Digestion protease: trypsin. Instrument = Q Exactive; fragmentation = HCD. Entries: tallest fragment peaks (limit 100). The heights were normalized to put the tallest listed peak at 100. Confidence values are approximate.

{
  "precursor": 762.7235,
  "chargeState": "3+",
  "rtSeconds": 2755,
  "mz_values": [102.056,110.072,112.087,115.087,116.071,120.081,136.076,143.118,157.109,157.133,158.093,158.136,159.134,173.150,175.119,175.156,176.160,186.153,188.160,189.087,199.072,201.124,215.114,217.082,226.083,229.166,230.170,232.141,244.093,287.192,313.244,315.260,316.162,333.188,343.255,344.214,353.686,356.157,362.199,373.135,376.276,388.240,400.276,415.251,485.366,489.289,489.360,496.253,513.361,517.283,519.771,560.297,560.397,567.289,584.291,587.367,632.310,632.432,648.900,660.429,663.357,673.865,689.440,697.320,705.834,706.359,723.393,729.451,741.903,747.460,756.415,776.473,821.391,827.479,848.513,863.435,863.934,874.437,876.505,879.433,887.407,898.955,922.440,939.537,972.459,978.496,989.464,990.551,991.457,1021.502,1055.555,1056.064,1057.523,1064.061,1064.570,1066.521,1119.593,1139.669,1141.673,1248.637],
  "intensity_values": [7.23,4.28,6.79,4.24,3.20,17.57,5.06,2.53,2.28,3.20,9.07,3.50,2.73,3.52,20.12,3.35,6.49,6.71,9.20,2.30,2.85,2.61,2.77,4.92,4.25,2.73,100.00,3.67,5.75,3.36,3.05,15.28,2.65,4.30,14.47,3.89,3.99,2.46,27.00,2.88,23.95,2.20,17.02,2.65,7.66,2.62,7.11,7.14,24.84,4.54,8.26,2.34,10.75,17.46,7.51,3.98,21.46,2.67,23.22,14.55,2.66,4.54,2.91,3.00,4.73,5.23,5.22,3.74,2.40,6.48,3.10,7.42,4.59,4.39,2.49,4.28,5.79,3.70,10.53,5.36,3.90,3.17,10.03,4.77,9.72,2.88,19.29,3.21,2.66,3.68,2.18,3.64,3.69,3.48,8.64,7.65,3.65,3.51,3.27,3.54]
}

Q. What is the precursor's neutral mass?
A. Take the m/z, subtract 1.00728, multiply what remains by 3, and you get 2285.149 Da.

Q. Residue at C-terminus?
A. The residue is arginine (R).

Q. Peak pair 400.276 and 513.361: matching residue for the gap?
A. They sit 113.085 apart, and that matches leucine or isoleucine (L/I) (residue mass 113.084).

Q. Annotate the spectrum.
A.
m/z 175.119: y1 +R
m/z 232.141: y2 +G
m/z 333.188: y3 +T
m/z 496.253: y4 +Y
m/z 567.289: y5 +A
m/z 723.393: y6 +R
m/z 362.199: y6++
m/z 519.771: y9++ +VTD
m/z 584.291: y10++ +E
m/z 705.834: y12++ +NE
m/z 887.407: y15++ +FSE
m/z 972.459: y17++ +GI
m/z 343.255: b1 +[TMT6plex]-I
m/z 400.276: b2 +G
m/z 513.361: b3 +I
m/z 660.429: b4 +F
m/z 747.460: b5 +S
m/z 876.505: b6 +E
m/z 990.551: b7 +N
m/z 1119.593: b8 +E
m/z 1248.637: b9 +E
m/z 157.109: y1-H2O
m/z 158.093: y1-NH3
m/z 215.114: y2-NH3
m/z 316.162: y3-NH3
m/z 706.359: y6-NH3
m/z 353.686: y6-NH3++
m/z 821.391: y7-NH3
m/z 922.440: y8-NH3
m/z 1021.502: y9-NH3
m/z 697.320: y12-NH3++
m/z 729.451: b5-H2O
m/z 315.260: a1
m/z 485.366: a3
m/z 632.432: a4
m/z 848.513: a6
m/z 189.087: SE-CO internal
m/z 199.072: SE-H2O internal
m/z 201.124: VT internal
m/z 217.082: SE internal
m/z 226.083: EN-H2O internal
m/z 244.093: EN internal
m/z 373.135: ENE internal
m/z 102.056: immonium E
m/z 112.087: immonium R-NH3
m/z 120.081: immonium F
m/z 136.076: immonium Y
m/z 230.170: intact tag

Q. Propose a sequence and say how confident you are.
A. [TMT6plex]-IGIFSENEEVTDRAYTGR
Match confidence: confident, 99%
Another precursor seems to contribute: [TMT6plex]-GTEDELDK[TMT6plex]YSEALK[TMT6plex] [z=3] - y1 376.276, b2 388.240, y2 489.360, b3 517.283, y3 560.397, b4 632.310, y4 689.440, y5 776.473, b6 874.437, y6 939.537, b7 989.464